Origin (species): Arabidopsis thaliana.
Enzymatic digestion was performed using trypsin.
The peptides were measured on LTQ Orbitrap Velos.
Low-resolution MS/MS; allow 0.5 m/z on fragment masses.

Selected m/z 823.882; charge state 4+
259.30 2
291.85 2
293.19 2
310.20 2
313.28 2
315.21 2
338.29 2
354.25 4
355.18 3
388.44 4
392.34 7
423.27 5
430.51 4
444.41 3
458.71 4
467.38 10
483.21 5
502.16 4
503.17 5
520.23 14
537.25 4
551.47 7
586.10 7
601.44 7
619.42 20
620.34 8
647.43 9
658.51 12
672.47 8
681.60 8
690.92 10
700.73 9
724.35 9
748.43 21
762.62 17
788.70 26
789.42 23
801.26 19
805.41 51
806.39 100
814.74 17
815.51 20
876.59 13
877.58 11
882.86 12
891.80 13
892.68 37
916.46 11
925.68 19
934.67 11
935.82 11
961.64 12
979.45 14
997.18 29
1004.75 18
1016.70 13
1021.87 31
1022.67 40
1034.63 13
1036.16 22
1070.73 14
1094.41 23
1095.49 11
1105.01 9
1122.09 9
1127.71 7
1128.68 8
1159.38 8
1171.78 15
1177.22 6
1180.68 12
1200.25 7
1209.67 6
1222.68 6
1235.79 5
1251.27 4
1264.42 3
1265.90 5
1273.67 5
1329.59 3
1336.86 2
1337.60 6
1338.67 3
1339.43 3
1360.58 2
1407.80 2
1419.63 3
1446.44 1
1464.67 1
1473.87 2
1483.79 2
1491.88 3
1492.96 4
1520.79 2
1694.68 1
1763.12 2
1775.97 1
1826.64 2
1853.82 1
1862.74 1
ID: DIENQYETQITQIEHEVS(fo)SSGQEVQSSAK
Estimated confidence: 10%
Runners-up: DIENQYETQITQIEHEVSS(fo)SGQEVQSSAK (confidence 10%); DIENQYETQITQIEHEVSSS(fo)GQEVQSSAK (confidence 10%)
Localization is not certain.
What each peak is (top candidate): b7 or y24-18^3 (892.68), y19-17^2 or y27^3 (1021.87), b17^2 (1036.16), y7 (748.43), y6 (619.42), y22^3 (801.26), b20-18^2 (1171.78), y18^2 or y26^3 (979.45), y5 (520.23), y8 (876.59), b20^2 (1180.68), y9-17 (916.46), y9^2 (467.38), y6 M+1 (620.34), y4 (392.34), b21-18^2 (1200.25), y6-18 (601.44), b23^2 (1337.60), y12 (1222.68), y23^2 (1265.90), y6^2 (310.20)